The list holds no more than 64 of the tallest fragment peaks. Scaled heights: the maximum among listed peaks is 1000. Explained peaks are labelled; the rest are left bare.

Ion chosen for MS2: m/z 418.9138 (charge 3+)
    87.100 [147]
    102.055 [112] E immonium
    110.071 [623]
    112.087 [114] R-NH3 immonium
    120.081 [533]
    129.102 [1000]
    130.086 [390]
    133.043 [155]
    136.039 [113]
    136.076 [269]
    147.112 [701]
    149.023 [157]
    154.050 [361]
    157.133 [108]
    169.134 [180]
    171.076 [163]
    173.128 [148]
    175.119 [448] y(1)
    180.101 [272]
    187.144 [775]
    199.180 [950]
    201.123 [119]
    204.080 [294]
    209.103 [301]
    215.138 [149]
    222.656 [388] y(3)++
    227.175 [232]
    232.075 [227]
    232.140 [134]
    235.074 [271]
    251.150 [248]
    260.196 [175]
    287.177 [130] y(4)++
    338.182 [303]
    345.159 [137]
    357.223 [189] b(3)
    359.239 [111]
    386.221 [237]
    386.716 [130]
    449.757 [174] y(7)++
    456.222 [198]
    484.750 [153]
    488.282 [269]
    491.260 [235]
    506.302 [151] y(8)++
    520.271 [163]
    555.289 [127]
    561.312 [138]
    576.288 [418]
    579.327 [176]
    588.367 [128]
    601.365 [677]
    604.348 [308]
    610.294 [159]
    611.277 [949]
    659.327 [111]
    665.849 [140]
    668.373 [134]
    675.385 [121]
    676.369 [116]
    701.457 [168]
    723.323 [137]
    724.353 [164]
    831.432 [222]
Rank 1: SRLPVEELRR [good, 90%]
Modifications: none
Theoretical neutral mass: 1253.7204 Da
Matched intensity: 10%
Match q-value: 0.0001
Neutral mass: 1253.720 Da
Order not shown by the fragments: S1-R2, P4-E6, L8-R9

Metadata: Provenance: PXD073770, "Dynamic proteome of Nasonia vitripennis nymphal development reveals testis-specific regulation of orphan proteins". Organism of origin: Nasonia vitripennis. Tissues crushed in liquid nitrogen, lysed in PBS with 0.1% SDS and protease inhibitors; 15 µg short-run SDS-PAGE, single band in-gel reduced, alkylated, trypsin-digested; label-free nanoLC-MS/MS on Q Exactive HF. Enzyme used for proteolysis: trypsin. Instrument | Q Exactive HF.